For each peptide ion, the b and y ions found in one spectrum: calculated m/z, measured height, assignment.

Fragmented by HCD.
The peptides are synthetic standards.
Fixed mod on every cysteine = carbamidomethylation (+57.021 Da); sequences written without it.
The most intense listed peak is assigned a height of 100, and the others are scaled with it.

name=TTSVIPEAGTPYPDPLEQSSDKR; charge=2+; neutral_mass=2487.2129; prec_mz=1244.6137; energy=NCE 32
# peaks
• 175.119 = 8 (y1)
• 203.103 = 11 (b2)
• 290.135 = 9 (b3)
• 303.214 = 35 (y2)
• 389.203 = 35 (b4)
• 502.287 = 8 (b5)
• 505.273 = 3 (y4)
• 592.305 = 6 (y5)
• 636.315 = 4 (y11 2+)
• 720.363 = 8 (y6)
• 766.373 = 4 (y13 2+)
• 849.406 = 4 (y7)
• 993.974 = 27 (y18 2+)
• 1050.516 = 4 (y19 2+)
• 1059.543 = 100 (y9)
• 1271.623 = 24 (y11)
• 1434.686 = 4 (y12)
• 1531.739 = 35 (y13)
• 1689.808 = 8 (y15)
• 1760.845 = 3 (y16)
• 1986.940 = 16 (y18)

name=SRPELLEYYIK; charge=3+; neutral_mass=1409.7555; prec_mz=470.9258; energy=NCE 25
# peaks
• 147.113 = 10 (y1)
• 235.622 = 2 (b4 2+)
• 244.140 = 5 (b2)
• 260.197 = 10 (y2)
• 292.164 = 7 (b5 2+)
• 293.665 = 3 (y4 2+)
• 341.193 = 1 (b3)
• 348.706 = 10 (b6 2+)
• 358.187 = 1 (y5 2+)
• 413.227 = 4 (b7 2+)
• 414.729 = 7 (y6 2+)
• 423.260 = 11 (y3)
• 470.236 = 60 (b4)
• 494.759 = 1 (b8 2+)
• 576.290 = 1 (b9 2+)
• 583.320 = 100 (b5)
• 584.318 = 26 (y9 2+)
• 586.324 = 37 (y4)
• 696.404 = 22 (b6)
• 715.366 = 65 (y5)
• 825.446 = 6 (b7)
• 828.450 = 18 (y6)
• 941.534 = 1 (y7)
• 988.510 = 2 (b8)
• 1151.573 = 1 (b9)

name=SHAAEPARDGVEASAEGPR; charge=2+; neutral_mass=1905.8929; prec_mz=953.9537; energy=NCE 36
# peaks
• 175.119 = 11 (y1)
• 225.098 = 52 (b2)
• 296.135 = 48 (b3)
• 329.193 = 94 (y3)
• 367.172 = 15 (b4)
• 496.215 = 38 (b5)
• 687.342 = 17 (y7)
• 706.350 = 100 (y14 2+)
• 935.433 = 40 (b9)
• 972.474 = 66 (y10)
• 1087.501 = 15 (y11)
• 1220.565 = 13 (b12)
• 1578.714 = 29 (b16)

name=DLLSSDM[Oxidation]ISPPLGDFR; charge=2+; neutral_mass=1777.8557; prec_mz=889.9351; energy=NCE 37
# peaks
• 175.119 = 11 (y1)
• 229.118 = 50 (b2)
• 322.187 = 100 (y2)
• 342.202 = 13 (b3)
• 429.234 = 5 (b4)
• 437.214 = 3 (y3)
• 494.236 = 8 (y4)
• 516.266 = 1 (b5)
• 607.320 = 3 (y5)
• 631.293 = 3 (b6)
• 632.306 = 1 (y11 2+)
• 704.373 = 14 (y6)
• 778.329 = 2 (b7)
• 801.425 = 89 (y7)
• 888.457 = 57 (y8)
• 1001.541 = 15 (y9)
• 1148.577 = 2 (y10)
• 1263.604 = 1 (y11)
• 1350.636 = 1 (y12)
• 1437.668 = 2 (y13)

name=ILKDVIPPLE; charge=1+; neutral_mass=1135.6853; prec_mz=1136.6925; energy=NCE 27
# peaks
• 358.197 = 2 (y3)
• 455.250 = 100 (y4)
• 470.297 = 4 (b4)
• 568.334 = 3 (y5)
• 569.366 = 14 (b5)
• 682.450 = 33 (b6)
• 779.503 = 6 (b7)
• 989.639 = 5 (b9)

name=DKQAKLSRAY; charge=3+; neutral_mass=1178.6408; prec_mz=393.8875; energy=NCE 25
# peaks
• 182.081 = 10 (y1)
• 244.129 = 13 (b2)
• 253.118 = 3 (y2)
• 286.164 = 11 (b5 2+)
• 305.171 = 19 (y5 2+)
• 342.706 = 18 (b6 2+)
• 369.219 = 9 (y6 2+)
• 372.188 = 15 (b3)
• 404.737 = 21 (y7 2+)
• 409.219 = 5 (y3)
• 443.225 = 21 (b4)
• 464.272 = 3 (b8 2+)
• 468.767 = 48 (y8 2+)
• 496.251 = 100 (y4)
• 499.791 = 5 (b9 2+)
• 532.814 = 22 (y9 2+)
• 571.320 = 14 (b5)
• 609.336 = 95 (y5)
• 737.430 = 7 (y6)
• 808.468 = 4 (y7)

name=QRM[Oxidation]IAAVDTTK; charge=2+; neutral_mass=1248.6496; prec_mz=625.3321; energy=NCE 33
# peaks
• 147.113 = 90 (y1)
• 248.160 = 87 (y2)
• 349.208 = 100 (y3)
• 451.232 = 17 (b8 2+)
• 464.235 = 39 (y4)
• 563.304 = 27 (y5)
• 616.324 = 99 (b5)
• 687.361 = 46 (b6)
• 705.378 = 24 (y7)
• 786.429 = 30 (b7)
• 901.456 = 100 (b8)
• 1002.504 = 25 (b9)

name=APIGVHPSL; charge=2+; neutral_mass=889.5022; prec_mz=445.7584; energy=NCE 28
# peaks
• 110.071 = 4 (immonium H)
• 132.102 = 8 (y1)
• 169.097 = 35 (b2)
• 219.134 = 3 (y2)
• 282.181 = 4 (b3)
• 288.169 = 1 (b6 2+)
• 316.187 = 31 (y3)
• 336.695 = 1 (b7 2+)
• 339.203 = 2 (b4)
• 361.713 = 2 (y7 2+)
• 380.211 = 3 (b8 2+)
• 410.240 = 100 (y8 2+)
• 438.271 = 2 (b5)
• 453.246 = 8 (y4)
• 552.314 = 2 (y5)
• 575.330 = 10 (b6)
• 609.336 = 55 (y6)
• 722.420 = 58 (y7)
• 819.472 = 11 (y8)

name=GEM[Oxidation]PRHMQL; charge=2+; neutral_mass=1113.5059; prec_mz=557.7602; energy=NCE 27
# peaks
• 132.102 = 7 (y1)
• 187.071 = 10 (b2)
• 260.160 = 20 (y2)
• 391.201 = 9 (y3)
• 391.211 = 9 (y6 2+)
• 428.184 = 9 (b7 2+)
• 464.728 = 26 (y7 2+)
• 492.213 = 100 (b8 2+)
• 724.320 = 24 (b6)
• 781.414 = 43 (y6)
• 855.360 = 34 (b7)

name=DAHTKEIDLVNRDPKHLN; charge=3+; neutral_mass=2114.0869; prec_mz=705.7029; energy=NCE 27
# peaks
• 133.061 = 20 (y1)
• 246.145 = 6 (y2)
• 324.130 = 16 (b3)
• 383.204 = 23 (y3)
• 425.178 = 10 (b4)
• 603.341 = 27 (y10 2+)
• 608.352 = 57 (y5)
• 696.865 = 38 (b12 2+)
• 754.379 = 100 (b13 2+)
• 845.965 = 14 (y14 2+)
• 866.952 = 35 (b15 2+)
• 896.489 = 24 (y15 2+)
• 910.427 = 17 (b8)
• 935.482 = 7 (b16 2+)

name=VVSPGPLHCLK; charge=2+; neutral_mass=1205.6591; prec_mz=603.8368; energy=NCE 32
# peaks
• 147.113 = 10 (y1)
• 199.144 = 47 (b2)
• 260.197 = 3 (y2)
• 286.176 = 14 (b3)
• 384.215 = 16 (y6 2+)
• 412.726 = 28 (y7 2+)
• 420.228 = 11 (y3)
• 461.252 = 100 (y8 2+)
• 504.768 = 58 (y9 2+)
• 554.303 = 2 (y10 2+)
• 557.286 = 19 (y4)
• 670.370 = 5 (y5)
• 767.423 = 23 (y6)
• 824.445 = 38 (y7)
• 921.497 = 48 (y8)
• 1008.530 = 36 (y9)
• 1060.561 = 1 (b10)
• 1107.598 = 2 (y10)

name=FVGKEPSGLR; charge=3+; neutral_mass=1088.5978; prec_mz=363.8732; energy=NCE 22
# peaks
• 173.116 = 1 (y3 2+)
• 175.119 = 2 (y1)
• 216.632 = 1 (y4 2+)
• 216.634 = 1 (b4 2+)
• 247.144 = 10 (b2)
• 265.158 = 5 (y5 2+)
• 281.155 = 1 (b5 2+)
• 288.203 = 1 (y2)
• 329.680 = 1 (y6 2+)
• 329.682 = 1 (b6 2+)
• 345.224 = 5 (y3)
• 373.198 = 1 (b7 2+)
• 393.727 = 5 (y7 2+)
• 422.238 = 100 (y8 2+)
• 432.257 = 5 (y4)
• 432.261 = 5 (b4)
• 471.772 = 39 (y9 2+)
• 529.309 = 45 (y5)
• 561.303 = 2 (b5)
• 658.352 = 21 (y6)
• 658.356 = 21 (b6)
• 786.447 = 1 (y7)
• 843.468 = 1 (y8)